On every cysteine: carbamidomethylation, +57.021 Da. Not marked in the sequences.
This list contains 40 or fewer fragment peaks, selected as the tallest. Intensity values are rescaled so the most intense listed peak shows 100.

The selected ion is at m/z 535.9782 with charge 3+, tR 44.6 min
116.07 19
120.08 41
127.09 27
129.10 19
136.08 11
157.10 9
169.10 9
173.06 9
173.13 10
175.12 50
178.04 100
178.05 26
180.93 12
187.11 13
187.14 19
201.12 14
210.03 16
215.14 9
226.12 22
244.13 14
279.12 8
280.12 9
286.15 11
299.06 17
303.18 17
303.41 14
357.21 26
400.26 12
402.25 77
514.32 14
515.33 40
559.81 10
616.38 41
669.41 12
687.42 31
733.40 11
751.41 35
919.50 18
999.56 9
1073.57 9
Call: (+43.01)-SLLLHGSPAATIVQR
Confidence: high, 90%
PTMs: carbamylation on the N-terminus
Elemental formula: C70H120N22O21
Calculated mass: 1604.8998 Da
Mass error: +8.0 ppm
Share of listed intensity explained: 54%
Cleavages seen: 10 of 14
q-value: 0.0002
Measured neutral mass: 1604.913 Da
Order taken from the database: S1-L2, L4-H5, G6-S7, P8-A9
Peak identities: 169.10 internal PA | 175.12 y1 | 187.14 internal TI-CO | 215.14 internal TI | 226.12 b2-H2O | 244.13 b2 | 286.15 y2-NH3 | 303.18 y2 | 357.21 b3 | 402.25 y3 | 515.33 y4 | 559.81 y11-H2O++ | 616.38 y5 | 669.41 y6-H2O | 687.42 y6 | 733.40 b7-H2O | 751.41 b7 | 919.50 b9 | 999.56 y10 | 1073.57 b11-H2O

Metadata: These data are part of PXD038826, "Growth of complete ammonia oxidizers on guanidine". The sample derives from Candidatus Nitrospira inopinata. Protein cleavage by trypsin. These are HCD spectra acquired on Q Exactive HF.